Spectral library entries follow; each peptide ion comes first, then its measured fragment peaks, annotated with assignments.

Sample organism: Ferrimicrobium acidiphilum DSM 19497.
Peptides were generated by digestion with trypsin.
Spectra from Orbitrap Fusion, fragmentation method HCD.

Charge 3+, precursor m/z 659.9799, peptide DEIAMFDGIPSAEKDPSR
(173.389; 6)
(173.407; 2)
(185.054; 1)
(203.066; 1)
(212.102; 5)
(217.081; 3) a2
(231.061; 8)
(245.076; 9) b2
(262.149; 3) y2
(316.151; 2)
(320.123; 1) int(FDG)
(344.144; 4)
(358.161; 4) b3
(359.202; 6) y3
(375.233; 4)
(429.198; 3) b4
(479.738; 2)
(480.232; 7)
(487.232; 1)
(488.746; 100)
(490.263; 6)
(493.749; 7) y9^2
(536.253; 1)
(545.289; 16)
(546.771; 7)
(560.235; 1) b5
(578.792; 1) y11^2
(602.252; 1)
(618.320; 11)
(636.313; 3) y12^2
(637.804; 2)
(647.077; 1)
(651.326; 1)
(651.808; 2)
(702.330; 1)
(709.849; 8) y13^2
(765.388; 13)
(775.372; 8) y14^2
(810.890; 10) y15^2
(862.413; 2)
(867.434; 3) y16^2
(879.433; 16)
(889.429; 2) y8
(890.407; 2)
(959.460; 5)
(976.485; 98)
(986.490; 20) y9
(1089.563; 2)
(1092.538; 1)
(1223.674; 1)
(1262.573; 2)
(1418.708; 1) y13
Probability correct: 0.99

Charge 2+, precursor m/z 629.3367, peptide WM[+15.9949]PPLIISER
(120.081; 1)
(149.071; 1)
(159.092; 9) immonium W
(173.397; 7)
(175.118; 1) y1
(242.129; 3)
(253.097; 35)
(270.124; 1) b2-CH4SO
(317.096; 2)
(334.122; 16) b2
(414.253; 3) y7^2
(462.780; 55) y8^2
(504.277; 1) y4
(536.296; 2) y9^2
(588.828; 2)
(597.337; 2) precursor-CH4SO^2
(617.360; 2) y5
(620.822; 4) precursor-NH3^2
(730.446; 2) y6
(827.499; 8) y7
(907.525; 2) y8-NH3
(924.550; 100) y8
(925.341; 1)
Probability correct: 0.99